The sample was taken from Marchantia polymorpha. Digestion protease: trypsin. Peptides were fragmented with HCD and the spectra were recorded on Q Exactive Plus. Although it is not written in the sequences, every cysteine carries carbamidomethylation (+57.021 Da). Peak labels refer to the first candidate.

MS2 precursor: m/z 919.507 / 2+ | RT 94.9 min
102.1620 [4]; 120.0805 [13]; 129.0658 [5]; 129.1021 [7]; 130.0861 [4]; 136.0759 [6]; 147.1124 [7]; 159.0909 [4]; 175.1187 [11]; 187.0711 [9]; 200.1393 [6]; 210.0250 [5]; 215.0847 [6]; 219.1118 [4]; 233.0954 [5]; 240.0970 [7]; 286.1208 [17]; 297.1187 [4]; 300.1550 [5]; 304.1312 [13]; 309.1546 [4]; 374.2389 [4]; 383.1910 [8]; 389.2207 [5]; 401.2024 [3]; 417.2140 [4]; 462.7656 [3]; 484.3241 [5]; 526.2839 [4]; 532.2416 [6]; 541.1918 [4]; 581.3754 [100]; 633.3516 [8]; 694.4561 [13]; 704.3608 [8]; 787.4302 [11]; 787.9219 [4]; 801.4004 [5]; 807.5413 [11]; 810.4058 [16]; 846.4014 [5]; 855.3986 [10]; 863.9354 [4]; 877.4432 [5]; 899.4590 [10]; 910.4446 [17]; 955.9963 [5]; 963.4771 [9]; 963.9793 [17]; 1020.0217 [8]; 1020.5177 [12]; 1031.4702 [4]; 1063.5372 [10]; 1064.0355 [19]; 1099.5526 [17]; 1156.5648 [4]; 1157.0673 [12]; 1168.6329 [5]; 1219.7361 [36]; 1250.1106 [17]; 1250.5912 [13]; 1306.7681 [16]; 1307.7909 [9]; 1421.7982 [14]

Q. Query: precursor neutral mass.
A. 1836.999 Da, from (m/z − 1.00728) × 2.

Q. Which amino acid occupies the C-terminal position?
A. Arginine, i.e. R.

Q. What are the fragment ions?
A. 175.12 = y1 +R; 484.32 = y4 +PLV; 581.38 = y5 +P; 694.46 = y6 +L; 807.54 = y7 +L; 1219.74 = y11; 1306.77 = y12 +S; 1421.80 = y13 +D; 233.10 = b2 +MT; 304.13 = b3 +A; 417.21 = b4 +L; 532.24 = b5 +D; 1031.47 = b10; 215.08 = b2-H2O; 286.12 = b3-H2O; 389.22 = a4; 300.16 = ALD internal; 401.20 = TALD internal; 526.28 = PSDLL internal

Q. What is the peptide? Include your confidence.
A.
1. MTALDSPSDLLLPPLVR: confident, 99%